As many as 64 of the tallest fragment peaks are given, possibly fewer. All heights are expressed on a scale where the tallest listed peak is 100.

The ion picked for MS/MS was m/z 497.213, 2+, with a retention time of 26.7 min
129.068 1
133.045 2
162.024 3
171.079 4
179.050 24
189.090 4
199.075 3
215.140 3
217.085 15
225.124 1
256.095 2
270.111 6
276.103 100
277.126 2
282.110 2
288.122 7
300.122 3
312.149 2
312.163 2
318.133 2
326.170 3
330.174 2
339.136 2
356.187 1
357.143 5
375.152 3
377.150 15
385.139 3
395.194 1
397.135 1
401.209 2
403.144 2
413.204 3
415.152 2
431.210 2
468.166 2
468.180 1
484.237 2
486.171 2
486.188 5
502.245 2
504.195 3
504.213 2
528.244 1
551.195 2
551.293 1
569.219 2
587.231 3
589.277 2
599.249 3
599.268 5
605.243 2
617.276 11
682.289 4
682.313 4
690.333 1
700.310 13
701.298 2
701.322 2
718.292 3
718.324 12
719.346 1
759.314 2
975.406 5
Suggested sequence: TDASELTPC[Carbamidomethyl], probability 99%
PTMs: carbamidomethylation on C9 | Chemical formula: C39H64N10O18S | Intensity explained: 72% | Bonds covered: 7 of 8 | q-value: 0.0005 | Precursor neutral mass: 992.411 Da | Residues the ladder does not order: T1-D2
Annotation: imm. C(cam) = 133.045, y1 = 179.050, a2 = 189.090, b2-H2O = 199.075, internal LT = 215.140, b2 = 217.085, b3-H2O = 270.111, y2 = 276.103, b3 = 288.122, b4-H2O = 357.143, b4 = 375.152, y3 = 377.150, internal DASE = 403.144, b5-H2O = 486.188, b5 = 504.195, b6-H2O = 599.268, b6 = 617.276, a7 = 690.333, b7-H2O = 700.310, b7 = 718.324

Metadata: Species: Mus musculus. Recorded for this sample: material: urine. Peptides were produced with trypsin as the protease. Acquired on TripleTOF 5600.